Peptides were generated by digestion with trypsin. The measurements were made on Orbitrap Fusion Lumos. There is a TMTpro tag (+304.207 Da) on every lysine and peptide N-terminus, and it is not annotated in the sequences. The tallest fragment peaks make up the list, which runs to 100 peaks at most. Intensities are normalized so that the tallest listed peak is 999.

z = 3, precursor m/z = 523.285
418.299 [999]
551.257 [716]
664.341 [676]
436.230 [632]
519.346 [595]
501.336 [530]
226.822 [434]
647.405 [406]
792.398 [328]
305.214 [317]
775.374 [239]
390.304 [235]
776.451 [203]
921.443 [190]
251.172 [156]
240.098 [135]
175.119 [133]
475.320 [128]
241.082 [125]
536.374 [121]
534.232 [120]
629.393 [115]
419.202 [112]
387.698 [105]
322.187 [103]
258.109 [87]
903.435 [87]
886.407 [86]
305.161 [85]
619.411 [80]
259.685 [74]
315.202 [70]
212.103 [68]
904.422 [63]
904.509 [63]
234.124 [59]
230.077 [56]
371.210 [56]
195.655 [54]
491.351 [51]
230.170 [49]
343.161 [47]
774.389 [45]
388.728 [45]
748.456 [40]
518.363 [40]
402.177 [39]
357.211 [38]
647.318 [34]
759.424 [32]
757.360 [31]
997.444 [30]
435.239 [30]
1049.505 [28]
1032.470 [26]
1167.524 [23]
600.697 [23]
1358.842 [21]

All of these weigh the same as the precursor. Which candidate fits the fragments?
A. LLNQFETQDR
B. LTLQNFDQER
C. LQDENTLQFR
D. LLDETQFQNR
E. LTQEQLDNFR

Answer: E
Match counts for b and y ions: 2 for A, 4 for B, 3 for C, 2 for D and 13 for E.

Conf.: 99%
Fragment assignments: 175.119 [y1]; 322.187 [y2]; 436.230 [y3]; 551.257 [y4]; 664.341 [y5]; 792.398 [y6]; 921.443 [y7]; 1049.505 [y8]; 418.299 [b1]; 519.346 [b2]; 647.405 [b3]; 776.451 [b4]; 904.509 [b5]; 305.161 [y2-NH3]; 419.202 [y3-NH3]; 534.232 [y4-NH3]; 647.318 [y5-NH3]; 774.389 [y6-H2O]; 775.374 [y6-NH3]; 387.698 [y6-H2O++]; 903.435 [y7-H2O]; 904.422 [y7-NH3]; 1032.470 [y8-NH3]; 501.336 [b2-H2O]; 629.393 [b3-H2O]; 759.424 [b4-NH3]; 390.304 [a1]; 491.351 [a2]; 619.411 [a3]; 748.456 [a4]; 230.077 [internal DN]; 240.098 [internal QE-H2O]; 258.109 [internal QE]; 343.161 [internal LDN]; 305.214 [intact tag]